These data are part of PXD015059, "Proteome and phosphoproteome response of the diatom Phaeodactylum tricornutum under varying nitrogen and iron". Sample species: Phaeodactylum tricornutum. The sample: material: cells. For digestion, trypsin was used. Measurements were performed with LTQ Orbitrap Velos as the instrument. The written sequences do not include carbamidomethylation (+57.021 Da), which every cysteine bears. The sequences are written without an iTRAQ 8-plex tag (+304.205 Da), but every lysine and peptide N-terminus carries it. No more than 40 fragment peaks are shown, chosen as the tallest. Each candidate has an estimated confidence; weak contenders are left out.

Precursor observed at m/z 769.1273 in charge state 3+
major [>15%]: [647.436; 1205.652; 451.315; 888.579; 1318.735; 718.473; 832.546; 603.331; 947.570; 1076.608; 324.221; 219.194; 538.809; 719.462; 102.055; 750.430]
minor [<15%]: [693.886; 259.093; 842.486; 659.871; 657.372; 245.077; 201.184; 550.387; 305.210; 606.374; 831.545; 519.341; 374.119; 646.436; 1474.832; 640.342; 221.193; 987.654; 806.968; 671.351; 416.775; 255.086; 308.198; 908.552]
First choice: TLSLLDEELVGLAPVK - 99%
Error: -7.2 ppm
Share of listed intensity explained: 72%
Bonds covered: 14 of 15
Protein's organism: Phaeodactylum tricornutum
Measured neutral mass: 2304.360 Da
Marked peaks: {"102.055": "immonium E", "245.077": "int DE", "259.093": "int EE", "305.210": "intact tag", "324.221": "y3++", "374.119": "int DEE", "451.315": "y1", "519.341": "b2", "550.387": "y2", "606.374": "b3", "647.436": "y3", "718.473": "y4", "719.462": "b4", "831.545": "y5", "832.546": "b5", "888.579": "y6", "947.570": "b6", "987.654": "y7", "1076.608": "b7", "1205.652": "b8", "1318.735": "b9", "1474.832": "b11"}